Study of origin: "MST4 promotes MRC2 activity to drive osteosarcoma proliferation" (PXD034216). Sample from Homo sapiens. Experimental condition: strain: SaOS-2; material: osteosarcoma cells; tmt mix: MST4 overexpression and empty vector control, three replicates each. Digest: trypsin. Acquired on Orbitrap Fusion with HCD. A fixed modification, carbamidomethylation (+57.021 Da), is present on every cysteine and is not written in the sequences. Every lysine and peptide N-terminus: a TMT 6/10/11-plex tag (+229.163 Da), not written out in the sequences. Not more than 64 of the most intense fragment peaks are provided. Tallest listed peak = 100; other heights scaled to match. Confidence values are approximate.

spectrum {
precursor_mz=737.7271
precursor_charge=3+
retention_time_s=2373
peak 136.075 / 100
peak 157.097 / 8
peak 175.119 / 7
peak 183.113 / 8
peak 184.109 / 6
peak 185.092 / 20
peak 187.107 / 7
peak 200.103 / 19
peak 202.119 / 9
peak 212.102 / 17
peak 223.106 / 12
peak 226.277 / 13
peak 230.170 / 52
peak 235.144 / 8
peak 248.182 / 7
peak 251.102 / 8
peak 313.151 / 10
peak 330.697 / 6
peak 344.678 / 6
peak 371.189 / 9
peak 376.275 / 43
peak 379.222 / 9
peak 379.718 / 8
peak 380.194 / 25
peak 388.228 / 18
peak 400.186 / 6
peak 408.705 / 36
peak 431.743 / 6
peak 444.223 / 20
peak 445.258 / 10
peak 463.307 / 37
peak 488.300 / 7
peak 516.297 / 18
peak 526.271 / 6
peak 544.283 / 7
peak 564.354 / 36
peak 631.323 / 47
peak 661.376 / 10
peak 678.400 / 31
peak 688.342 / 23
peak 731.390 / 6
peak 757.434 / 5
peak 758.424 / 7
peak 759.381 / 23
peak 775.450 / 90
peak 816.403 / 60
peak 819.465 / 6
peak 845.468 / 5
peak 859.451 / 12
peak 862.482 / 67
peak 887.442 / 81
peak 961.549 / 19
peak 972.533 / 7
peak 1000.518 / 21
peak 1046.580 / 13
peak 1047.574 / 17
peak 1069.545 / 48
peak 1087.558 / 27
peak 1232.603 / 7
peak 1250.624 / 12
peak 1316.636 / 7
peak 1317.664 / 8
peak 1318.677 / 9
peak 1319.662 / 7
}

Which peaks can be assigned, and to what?
y1 376.275 | y2 463.307 | y3 564.354 | y4 678.400 | y5 775.450 | y5^2 388.228 | y6 862.482 | y6^2 431.743 | y7 961.549 | b2 445.258 | b3 516.297 | b4 631.323 | b5 688.342 | b6 759.381 | b7 816.403 | b8 887.442 | b9 1000.518 | b10 1087.558 | b11 1250.624 | y4-17 661.376 | y4-18^2 330.697 | y5-18 757.434 | y5-17 758.424 | y5-18^2 379.222 | y5-17^2 379.718 | b10-18 1069.545 | b11-18 1232.603 | a3 488.300 | a6 731.390 | a8 859.451 | a9 972.533 | internal SP-28 157.097 | internal PN-28 184.109 | internal SP 185.092 | internal VS 187.107 | internal QA 200.103 | internal PN 212.102 | internal SY-28 223.106 | internal SY 251.102 | internal PNT 313.151 | imm(Y) 136.075 | intact tag 230.170

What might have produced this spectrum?
SQAN(+0.98)GAGALSYVSPNTSK
Probability: 99%